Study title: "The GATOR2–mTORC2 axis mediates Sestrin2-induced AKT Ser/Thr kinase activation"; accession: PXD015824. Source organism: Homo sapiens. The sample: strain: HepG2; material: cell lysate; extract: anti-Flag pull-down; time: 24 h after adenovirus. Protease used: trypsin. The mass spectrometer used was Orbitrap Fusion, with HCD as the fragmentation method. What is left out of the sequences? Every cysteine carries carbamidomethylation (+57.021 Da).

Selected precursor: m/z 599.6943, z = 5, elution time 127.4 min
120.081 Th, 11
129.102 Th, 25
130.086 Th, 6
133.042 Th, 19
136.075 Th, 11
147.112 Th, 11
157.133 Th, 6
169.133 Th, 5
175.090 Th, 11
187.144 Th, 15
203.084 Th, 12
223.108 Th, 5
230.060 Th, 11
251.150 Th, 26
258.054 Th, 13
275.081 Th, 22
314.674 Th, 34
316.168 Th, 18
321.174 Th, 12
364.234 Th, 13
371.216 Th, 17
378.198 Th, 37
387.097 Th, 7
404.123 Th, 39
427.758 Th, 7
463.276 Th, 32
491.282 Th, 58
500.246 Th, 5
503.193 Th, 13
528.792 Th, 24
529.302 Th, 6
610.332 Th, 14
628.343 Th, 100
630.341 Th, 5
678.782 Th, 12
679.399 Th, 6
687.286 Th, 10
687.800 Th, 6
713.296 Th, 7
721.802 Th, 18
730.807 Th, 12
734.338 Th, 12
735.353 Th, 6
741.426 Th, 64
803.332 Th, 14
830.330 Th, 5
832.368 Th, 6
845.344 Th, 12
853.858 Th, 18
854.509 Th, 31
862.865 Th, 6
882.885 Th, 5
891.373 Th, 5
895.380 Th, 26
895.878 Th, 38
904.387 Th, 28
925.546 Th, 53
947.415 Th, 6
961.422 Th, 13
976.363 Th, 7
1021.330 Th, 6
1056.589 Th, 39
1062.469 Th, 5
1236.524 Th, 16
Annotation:
- 120.081: imm F
- 129.102: y1-18
- 130.086: y1-17
- 133.042: a1
- 136.075: imm Y
- 147.112: y1
- 175.090: internal MA-28
- 203.084: internal MA
- 251.150: internal IH
- 258.054: b2-17
- 275.081: b2
- 314.674: y6^2
- 316.168: internal IMA
- 321.174: y3
- 364.234: internal LIH
- 371.216: y7^2
- 378.198: y4
- 387.097: b3-17
- 404.123: b3
- 427.758: y8^2
- 463.276: y9^2
- 491.282: y5
- 503.193: b4
- 528.792: y10^2
- 610.332: y6-18
- 628.343: y6
- 678.782: b11-17^2
- 687.286: b11^2
- 721.802: b12-18^2
- 730.807: b12^2
- 741.426: y7
- 803.332: b13-18^2
- 853.858: b14-18^2
- 854.509: y8
- 862.865: b14^2
- 904.387: b15-18^2
- 925.546: y9
- 961.422: b16-17^2
- 976.363: b8
- 1056.589: y10
- 1236.524: b10
First choice: CNEVKDDDLFHSYTTIMALIHLGSSK
Match probability: 0.99
Elemental formula: C130H204N34O43S2
Bond coverage: 17 of 25
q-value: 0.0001
Species: Homo sapiens
Order taken from the database: C1-N2, K5-D8, L9-F10, Y13-T14, T15-I16